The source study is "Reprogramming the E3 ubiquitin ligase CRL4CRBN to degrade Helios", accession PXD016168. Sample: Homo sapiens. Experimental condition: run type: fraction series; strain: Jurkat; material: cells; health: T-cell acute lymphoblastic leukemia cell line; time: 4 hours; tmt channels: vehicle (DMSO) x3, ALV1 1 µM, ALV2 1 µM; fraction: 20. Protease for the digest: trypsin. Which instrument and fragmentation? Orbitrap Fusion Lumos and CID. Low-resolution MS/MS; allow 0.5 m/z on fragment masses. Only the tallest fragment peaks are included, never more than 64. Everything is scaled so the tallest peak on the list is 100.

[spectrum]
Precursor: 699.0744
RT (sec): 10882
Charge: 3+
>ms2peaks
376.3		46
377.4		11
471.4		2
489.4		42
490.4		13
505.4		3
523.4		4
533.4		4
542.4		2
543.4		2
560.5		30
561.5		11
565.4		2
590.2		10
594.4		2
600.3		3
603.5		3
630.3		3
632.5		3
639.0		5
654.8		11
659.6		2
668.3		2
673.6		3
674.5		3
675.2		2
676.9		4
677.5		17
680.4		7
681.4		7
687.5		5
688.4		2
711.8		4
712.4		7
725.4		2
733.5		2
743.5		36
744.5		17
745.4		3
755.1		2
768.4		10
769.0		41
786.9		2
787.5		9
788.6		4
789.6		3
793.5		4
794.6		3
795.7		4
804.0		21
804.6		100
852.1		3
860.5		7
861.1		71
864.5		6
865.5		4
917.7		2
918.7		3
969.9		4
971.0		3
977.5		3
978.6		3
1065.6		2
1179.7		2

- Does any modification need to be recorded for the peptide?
  Yes. On the peptide: a TMT 6/10/11-plex tag on the N-terminus and a TMT 6/10/11-plex tag on K16.

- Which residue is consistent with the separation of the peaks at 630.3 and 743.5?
  The gap equals 113.2 and corresponds to leucine or isoleucine (L/I), which has a residue mass of 113.1.

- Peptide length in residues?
  Residues: 16.

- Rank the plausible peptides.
  * [+229.1629]-SPESLPGPALEDIAIK[+229.1629] 99%

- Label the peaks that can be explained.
  y1 376.3, y2 489.4, b5 743.5, y3 560.5, b14 2+ 804.0, b5 M+1 744.5, y2 M+1 490.4, b11 2+ 654.8, y1 M+1 377.4, y3 M+1 561.5, b13 2+ 768.4, b10 2+ 590.2, y11 2+ 676.9, b9 2+ 533.4, y4 673.6, b4 630.3, b5-H2O 725.4, y2-H2O 471.4, y6 917.7, y12 2+ 733.5, b9 1065.6

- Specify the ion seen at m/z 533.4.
  That peak, m/z 533.4, is b9 2+: the first 9 residues (SPESLPGPA), charge 2+.